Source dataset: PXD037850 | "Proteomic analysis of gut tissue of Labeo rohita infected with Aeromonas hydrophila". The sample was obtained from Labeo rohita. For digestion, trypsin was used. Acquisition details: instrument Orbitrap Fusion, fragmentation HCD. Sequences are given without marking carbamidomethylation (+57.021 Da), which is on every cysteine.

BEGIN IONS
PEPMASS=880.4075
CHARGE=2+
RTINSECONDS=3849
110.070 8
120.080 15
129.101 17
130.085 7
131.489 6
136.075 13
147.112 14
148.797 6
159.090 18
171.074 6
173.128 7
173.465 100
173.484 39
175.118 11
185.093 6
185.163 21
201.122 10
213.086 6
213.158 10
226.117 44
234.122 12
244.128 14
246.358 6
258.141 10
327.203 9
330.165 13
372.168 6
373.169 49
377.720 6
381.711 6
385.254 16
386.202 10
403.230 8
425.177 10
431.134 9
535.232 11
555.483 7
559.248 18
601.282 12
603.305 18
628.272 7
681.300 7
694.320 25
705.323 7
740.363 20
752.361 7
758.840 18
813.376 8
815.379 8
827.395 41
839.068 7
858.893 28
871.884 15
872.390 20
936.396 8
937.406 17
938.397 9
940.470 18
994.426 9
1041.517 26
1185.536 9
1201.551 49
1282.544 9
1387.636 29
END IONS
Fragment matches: immonium H (110.070), y(1)-H2O (129.101), y(1)-NH3 (130.085), y(1) (147.112), immonium W (159.090), internal-IS-CO (173.128), internal-IS (201.122), b(2)-H2O (226.117), b(2) (244.128), y(2)-NH3 (258.141), b(3) (373.169), y(3)-NH3 (386.202), y(3) (403.230), internal-SHAE (425.177), b(4) (559.248), y(10)^2+ (601.282), y(5) (603.305), y(11)^2+ (694.320), y(6) (740.363), y(12)^2+ (758.840), y(13)^2+ (815.379), y(7) (827.395), prec-NH3^2+ (871.884), prec-NH3^2+ iso1 (872.390), y(8) (940.470), y(9) (1041.517), y(10) (1201.551), y(11) (1387.636)
Best match: [+43.0058]-SIEWCTISHAEQQK
Probability correct: 90%
Close rivals: none
Modified residues: carbamylation on the N-terminus | Elemental formula: C74H114N22O26S | Calculated mass: 1758.7995 Da | Share of listed intensity explained: 54% | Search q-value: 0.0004 | Stretches of unproven order: A10-E11